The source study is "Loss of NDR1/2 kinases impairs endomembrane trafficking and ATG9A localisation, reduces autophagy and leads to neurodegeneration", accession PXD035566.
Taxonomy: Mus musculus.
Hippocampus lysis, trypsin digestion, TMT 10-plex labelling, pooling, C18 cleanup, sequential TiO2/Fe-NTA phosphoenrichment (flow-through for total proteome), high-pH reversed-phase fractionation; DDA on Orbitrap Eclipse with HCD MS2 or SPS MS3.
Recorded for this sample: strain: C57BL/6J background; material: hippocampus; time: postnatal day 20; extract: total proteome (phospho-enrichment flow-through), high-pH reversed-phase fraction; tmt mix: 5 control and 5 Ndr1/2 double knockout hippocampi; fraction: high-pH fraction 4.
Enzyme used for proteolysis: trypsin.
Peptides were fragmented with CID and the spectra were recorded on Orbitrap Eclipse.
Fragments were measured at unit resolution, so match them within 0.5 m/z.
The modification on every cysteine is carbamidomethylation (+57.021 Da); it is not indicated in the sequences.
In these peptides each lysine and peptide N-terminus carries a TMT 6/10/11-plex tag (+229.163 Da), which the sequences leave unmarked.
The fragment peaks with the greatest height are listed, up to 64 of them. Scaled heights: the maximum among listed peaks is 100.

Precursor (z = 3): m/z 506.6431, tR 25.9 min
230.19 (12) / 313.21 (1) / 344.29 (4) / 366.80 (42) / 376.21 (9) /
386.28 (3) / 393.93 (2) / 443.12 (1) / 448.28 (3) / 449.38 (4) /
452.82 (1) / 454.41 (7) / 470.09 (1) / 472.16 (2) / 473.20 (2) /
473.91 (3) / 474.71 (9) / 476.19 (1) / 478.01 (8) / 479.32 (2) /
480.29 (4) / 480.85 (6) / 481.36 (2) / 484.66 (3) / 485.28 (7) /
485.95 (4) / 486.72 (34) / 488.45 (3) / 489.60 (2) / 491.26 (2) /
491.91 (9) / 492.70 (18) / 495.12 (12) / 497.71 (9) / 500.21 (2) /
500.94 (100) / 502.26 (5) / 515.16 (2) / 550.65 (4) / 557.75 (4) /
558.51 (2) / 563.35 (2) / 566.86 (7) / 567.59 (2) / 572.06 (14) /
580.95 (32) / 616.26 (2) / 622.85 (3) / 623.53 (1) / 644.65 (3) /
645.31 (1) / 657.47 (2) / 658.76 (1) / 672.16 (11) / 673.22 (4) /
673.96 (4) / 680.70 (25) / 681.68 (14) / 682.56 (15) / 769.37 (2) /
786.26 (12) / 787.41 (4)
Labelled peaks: 366.80 is y4 2+, 376.21 is y1, 386.28 is b1, 500.94 is precursor-H2O 3+, 502.26 is y7 2+, 566.86 is y8 2+, 572.06 is b8 2+, 786.26 is b5, 787.41 is b5 iso1
Peptide matches:
  REAAEVTRK: fairly high
Modifications: only the fixed ones | Formula: C59[13C]8H118N18[15N]2O19 | Monoisotopic mass: 1516.9091 Da | Matched intensity: 38% | Cleavages seen: 4 of 8 | Protein match: Cytoplasmic dynein 1 heavy chain 1 (Dync1h1, Q9JHU4) | Protein positions: 3773-3781 | Species: Mus musculus | Order taken from the database: A3-E5, V6-R8